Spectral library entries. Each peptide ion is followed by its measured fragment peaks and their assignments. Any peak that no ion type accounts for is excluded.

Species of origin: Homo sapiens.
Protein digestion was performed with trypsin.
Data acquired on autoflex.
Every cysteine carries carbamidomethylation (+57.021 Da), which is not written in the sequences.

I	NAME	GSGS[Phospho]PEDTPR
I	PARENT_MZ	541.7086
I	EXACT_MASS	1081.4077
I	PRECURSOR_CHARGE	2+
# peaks
271.101; 13 b4-H3PO4
272.171; 8 y2
357.676; 10 y6²⁺
373.218; 15 y3
392.185; 20 y7-H3PO4²⁺
420.695; 43 y8-H3PO4²⁺
464.209; 10 y9-H3PO4²⁺
488.244; 22 y4
492.722; 59 prec-H3PO4²⁺
532.701; 15 prec-H2O²⁺
599.281; 8 y5-H2O
617.285; 34 y5
714.339; 100 y6
783.359; 12 y7-H3PO4
840.380; 28 y8-H3PO4
938.349; 7 y8
Reliability: confident